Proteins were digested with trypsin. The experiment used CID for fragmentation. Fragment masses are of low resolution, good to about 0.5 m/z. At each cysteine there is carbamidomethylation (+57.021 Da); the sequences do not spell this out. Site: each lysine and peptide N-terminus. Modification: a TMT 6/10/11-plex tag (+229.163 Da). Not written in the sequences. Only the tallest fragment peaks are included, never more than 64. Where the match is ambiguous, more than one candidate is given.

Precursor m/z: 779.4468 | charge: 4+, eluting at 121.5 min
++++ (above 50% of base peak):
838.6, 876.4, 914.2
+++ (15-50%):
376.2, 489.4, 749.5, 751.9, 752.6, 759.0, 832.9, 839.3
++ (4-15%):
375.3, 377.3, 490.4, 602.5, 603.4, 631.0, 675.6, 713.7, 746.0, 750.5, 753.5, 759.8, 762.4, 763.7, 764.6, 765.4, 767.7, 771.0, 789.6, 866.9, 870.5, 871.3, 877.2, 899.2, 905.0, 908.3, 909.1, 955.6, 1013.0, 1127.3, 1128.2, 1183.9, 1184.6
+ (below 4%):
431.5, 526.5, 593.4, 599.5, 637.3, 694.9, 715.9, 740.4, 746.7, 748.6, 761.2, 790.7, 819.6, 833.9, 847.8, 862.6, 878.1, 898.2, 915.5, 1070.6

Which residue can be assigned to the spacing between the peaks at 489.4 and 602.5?
The peaks are 113.1 apart, matching leucine or isoleucine (L/I) with residue mass 113.1.

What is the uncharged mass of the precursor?
Subtract 1.00728 from the m/z and multiply the result by 4: 3113.758 Da.

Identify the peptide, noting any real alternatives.
KIITHPNFNGNTLDNDIM(+15.99)LIK (confidence 0.99)

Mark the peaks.
376.2 = y_1, 489.4 = y_2, 602.5 = y_3, 749.5 = y_4, 862.6 = y_5, 1013.0 = b_14^2, 1127.3 = b_16^2, 751.9 = b_16^3, 1183.9 = b_17^2, 789.6 = b_17^3, 838.6 = b_18^3, 876.4 = b_19^3, 914.2 = b_20^3, 759.0 = y_11-H2O^2, 839.3 = b_11-H2O^2, 377.3 = y_1+i, 490.4 = y_2+i, 603.4 = y_3+i, 750.5 = y_4+i

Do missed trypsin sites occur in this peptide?
Missed sites: 1, after K1.